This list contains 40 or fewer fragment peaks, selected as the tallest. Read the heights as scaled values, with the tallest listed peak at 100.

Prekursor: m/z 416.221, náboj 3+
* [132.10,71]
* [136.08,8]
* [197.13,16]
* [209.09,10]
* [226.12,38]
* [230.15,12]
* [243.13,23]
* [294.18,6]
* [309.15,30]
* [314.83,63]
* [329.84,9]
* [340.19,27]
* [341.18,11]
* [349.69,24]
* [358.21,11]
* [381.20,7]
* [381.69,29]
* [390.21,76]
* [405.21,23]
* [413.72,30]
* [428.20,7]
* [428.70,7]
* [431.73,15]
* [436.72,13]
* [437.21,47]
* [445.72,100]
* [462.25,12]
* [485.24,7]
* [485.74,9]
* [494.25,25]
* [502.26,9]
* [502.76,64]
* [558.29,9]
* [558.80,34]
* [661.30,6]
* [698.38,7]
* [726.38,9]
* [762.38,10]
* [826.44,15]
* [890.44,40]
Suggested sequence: KTKEAGM[+15.9949]QPQL
ID confidence: 98%
Calculated mass: 1245.6387 Da
Backbone bonds with an ion: 5 of 10
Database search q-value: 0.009
Protein match: Hypoxia up-regulated protein 1 (HYOU1, Q9Y4L1)
Protein positions: 249-259
Species: Homo sapiens
Residues the ladder does not order: K1-T2, K3-M7
Ion assignments:
m/z 132.10: y1
m/z 226.12: int. QP
m/z 230.15: b2
m/z 243.13: y2-17
m/z 340.19: y3-17
m/z 381.69: b7^2
m/z 436.72: b8-18^2
m/z 437.21: b8-17^2
m/z 445.72: b8^2
m/z 485.24: b9-18^2
m/z 485.74: b9-17^2
m/z 494.25: b9^2
m/z 698.38: b7-64
m/z 762.38: b7
m/z 826.44: b8-64
m/z 890.44: b8

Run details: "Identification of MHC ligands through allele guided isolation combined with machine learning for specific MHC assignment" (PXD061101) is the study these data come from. Source organism: Homo sapiens. Conditions of this sample: strain: LP-1; material: cell line MHC class I immunopeptides; extract: 50% acetonitrile C18 elution. Digestion: none; peptides measured without protease treatment. Acquisition: HCD on Q Exactive.